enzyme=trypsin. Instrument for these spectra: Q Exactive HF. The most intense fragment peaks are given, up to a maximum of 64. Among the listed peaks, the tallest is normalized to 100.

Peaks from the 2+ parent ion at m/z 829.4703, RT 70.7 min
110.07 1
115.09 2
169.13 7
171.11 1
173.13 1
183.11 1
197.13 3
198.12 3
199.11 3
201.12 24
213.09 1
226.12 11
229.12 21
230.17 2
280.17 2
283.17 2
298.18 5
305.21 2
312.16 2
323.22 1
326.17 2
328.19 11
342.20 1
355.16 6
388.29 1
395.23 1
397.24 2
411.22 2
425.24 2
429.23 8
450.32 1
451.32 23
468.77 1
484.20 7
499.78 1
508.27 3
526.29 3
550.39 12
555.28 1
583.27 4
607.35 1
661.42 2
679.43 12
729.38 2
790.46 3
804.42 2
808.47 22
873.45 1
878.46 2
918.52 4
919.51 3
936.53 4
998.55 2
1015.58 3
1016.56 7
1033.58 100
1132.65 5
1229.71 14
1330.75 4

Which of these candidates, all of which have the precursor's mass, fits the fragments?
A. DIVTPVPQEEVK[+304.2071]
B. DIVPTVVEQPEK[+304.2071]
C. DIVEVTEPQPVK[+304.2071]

Choice A, DIVTPVPQEEVK[+304.2071]. b and y ions matched in the spectrum: 13 for A, 8 for B and 5 for C.

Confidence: very high, 99%
Fragment matches:
  169.13 int. PV-28
  171.11 int. TP-28
  197.13 int. PV
  198.12 int. PQ-28
  199.11 int. TP
  201.12 a2
  226.12 int. PQ
  229.12 b2
  280.17 int. VTP-18
  298.18 int. VTP
  305.21 intact tag
  328.19 b3
  355.16 int. PQE
  395.23 int. TPVP
  397.24 int. VTPV
  411.22 b4-18
  429.23 b4
  451.32 y1
  484.20 int. PQEE
  508.27 b5-18
  526.29 b5
  550.39 y2
  583.27 int. PQEEV
  607.35 b6-18
  661.42 y3-18
  679.43 y3
  790.46 y4-18
  808.47 y4
  918.52 y5-18
  919.51 y5-17
  936.53 y5
  1015.58 y6-18
  1016.56 y6-17
  1033.58 y6
  1132.65 y7
  1229.71 y8
  1330.75 y9